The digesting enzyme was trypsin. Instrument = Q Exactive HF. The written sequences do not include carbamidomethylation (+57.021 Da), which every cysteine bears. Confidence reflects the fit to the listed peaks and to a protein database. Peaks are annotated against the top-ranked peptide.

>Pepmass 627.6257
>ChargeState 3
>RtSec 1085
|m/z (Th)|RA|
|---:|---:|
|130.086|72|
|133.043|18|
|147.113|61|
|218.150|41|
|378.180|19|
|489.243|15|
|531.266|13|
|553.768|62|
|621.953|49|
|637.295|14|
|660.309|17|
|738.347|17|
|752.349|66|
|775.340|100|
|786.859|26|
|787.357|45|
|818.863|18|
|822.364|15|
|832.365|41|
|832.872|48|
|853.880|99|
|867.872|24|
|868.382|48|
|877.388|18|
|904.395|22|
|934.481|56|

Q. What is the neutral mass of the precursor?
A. The neutral mass is 1879.855 Da, from (m/z − 1.00728) × 3.

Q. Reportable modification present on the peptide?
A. Negative.

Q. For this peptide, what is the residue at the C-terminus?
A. Lysine [K].

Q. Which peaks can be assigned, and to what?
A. {"y1 +K": 147.11, "y2 +A": 218.15, "y3 +C": 378.18, "y8²⁺": 489.24, "y9²⁺ +E": 553.77, "b4": 531.27, "b5 +E": 660.31, "b6 +D": 775.34, "b7 +E": 904.40, "b10²⁺ +NVR": 637.30, "b12²⁺ +TE": 752.35, "b13²⁺ +C": 832.37, "b14²⁺ +A": 867.87, "y1-NH3": 130.09, "y14-H2O²⁺": 853.88, "p-NH3³⁺": 621.95, "imm(C(cam))": 133.04, "b13²⁺ iso1": 832.87}

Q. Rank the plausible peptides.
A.
1. RLTCEDENVRTECAK 0.99